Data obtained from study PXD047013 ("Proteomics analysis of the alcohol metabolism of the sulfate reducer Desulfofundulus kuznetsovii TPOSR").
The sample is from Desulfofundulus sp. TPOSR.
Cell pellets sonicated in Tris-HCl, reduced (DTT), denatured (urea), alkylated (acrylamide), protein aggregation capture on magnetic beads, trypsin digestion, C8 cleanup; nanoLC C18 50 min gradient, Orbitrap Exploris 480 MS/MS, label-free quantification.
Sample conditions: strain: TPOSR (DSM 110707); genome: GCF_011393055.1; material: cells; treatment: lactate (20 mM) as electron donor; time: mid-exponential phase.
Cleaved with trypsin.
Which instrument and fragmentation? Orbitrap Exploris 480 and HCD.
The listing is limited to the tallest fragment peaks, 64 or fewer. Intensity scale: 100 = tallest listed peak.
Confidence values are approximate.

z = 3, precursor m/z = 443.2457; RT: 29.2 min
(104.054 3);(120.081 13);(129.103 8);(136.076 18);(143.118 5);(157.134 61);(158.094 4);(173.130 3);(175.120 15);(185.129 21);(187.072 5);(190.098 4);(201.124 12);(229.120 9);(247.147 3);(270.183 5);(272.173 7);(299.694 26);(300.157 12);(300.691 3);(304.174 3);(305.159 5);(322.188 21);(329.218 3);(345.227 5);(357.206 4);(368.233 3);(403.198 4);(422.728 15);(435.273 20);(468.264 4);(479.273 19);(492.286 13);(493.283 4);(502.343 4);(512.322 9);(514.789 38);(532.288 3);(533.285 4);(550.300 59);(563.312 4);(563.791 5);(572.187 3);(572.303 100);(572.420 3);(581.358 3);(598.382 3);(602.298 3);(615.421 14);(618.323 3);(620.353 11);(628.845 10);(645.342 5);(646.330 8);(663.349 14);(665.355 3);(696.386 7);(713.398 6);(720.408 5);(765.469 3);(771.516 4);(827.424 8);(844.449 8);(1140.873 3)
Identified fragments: 104.054 = immonium M; 157.134 = a2; 158.094 = y1-NH3; 175.120 = y1; 185.129 = b2; 187.072 = DA internal; 201.124 = LD-CO internal; 229.120 = LD internal; 272.173 = y2; 299.694 = y5²⁺; 300.157 = b3; 357.206 = y6²⁺; 422.728 = y7²⁺; 479.273 = y8²⁺; 514.789 = y9²⁺; 563.791 = y10-NH3²⁺; 572.303 = y10²⁺; 581.358 = y5-NH3; 598.382 = y5; 628.845 = y11²⁺; 696.386 = y6-NH3; 827.424 = y7-NH3; 844.449 = y7
Proposed peptides:
* ALDAIMDLGRPR (confidence 99%)
Chemical formula: C56H98N18O17S
Calculated monoisotopic mass: 1326.7078 Da
Explained intensity: 56%
Cleavages seen: 9 of 11
Measured neutral mass: 1326.715 Da
Specificity: one end was not made by the enzyme